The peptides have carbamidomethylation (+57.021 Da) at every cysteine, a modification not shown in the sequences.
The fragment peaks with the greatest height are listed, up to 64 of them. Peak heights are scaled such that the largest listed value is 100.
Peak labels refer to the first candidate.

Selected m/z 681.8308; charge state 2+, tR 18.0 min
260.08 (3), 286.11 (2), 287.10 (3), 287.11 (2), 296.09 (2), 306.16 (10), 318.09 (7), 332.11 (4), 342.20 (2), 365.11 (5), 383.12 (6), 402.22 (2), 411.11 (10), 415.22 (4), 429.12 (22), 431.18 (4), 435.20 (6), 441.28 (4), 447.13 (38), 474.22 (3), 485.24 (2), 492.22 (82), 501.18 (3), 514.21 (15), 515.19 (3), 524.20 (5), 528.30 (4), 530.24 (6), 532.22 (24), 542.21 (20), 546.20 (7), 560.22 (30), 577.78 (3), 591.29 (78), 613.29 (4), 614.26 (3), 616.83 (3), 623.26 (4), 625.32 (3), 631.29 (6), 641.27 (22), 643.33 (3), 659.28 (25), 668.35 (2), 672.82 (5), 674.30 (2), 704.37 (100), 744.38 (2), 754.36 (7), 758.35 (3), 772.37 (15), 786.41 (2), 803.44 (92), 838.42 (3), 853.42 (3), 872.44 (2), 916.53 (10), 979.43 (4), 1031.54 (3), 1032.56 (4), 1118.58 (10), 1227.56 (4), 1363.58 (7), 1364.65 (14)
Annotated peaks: 306.16 (y2 +MR) | 435.20 (y3 +E) | 492.22 (y4 +G) | 591.29 (y5 +V) | 704.37 (y6 +L) | 803.44 (y7 +V) | 402.22 (y7²⁺) | 916.53 (y8 +I) | 1031.54 (y9 +D) | 1118.58 (y10 +S) | 332.11 (b3 +EDS) | 447.13 (b4 +D) | 560.22 (b5 +I) | 659.28 (b6 +V) | 772.37 (b7 +L) | 786.41 (y7-NH3) | 429.12 (b4-H2O) | 542.21 (b5-H2O) | 641.27 (b6-H2O) | 754.36 (b7-H2O) | 853.42 (b8-H2O) | 532.22 (a5) | 631.29 (a6) | 672.82 (precursor-H2O²⁺) | 318.09 (internal DSD) | 415.22 (internal SDIV) | 431.18 (internal DSDI)
Candidates:
  EDSDIVLVGEMR (near certain, 99%)
Matched intensity: 80% | Bonds covered: 9 of 11 | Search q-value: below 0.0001 | Neutral mass: 1361.647 Da | Order not fixed by the main ion series: E1-D2, M11-R12

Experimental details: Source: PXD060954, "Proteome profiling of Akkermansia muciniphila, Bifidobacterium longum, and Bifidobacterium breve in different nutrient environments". Taxonomy: Akkermansia muciniphila ATCC BAA-835. The sample: strain: ATCC BAA-835; treatment: monoculture; medium: BHI base medium; material: cell pellet; time: 24 h. Cleaved with trypsin. Measurements were performed with timsTOF Pro as the instrument.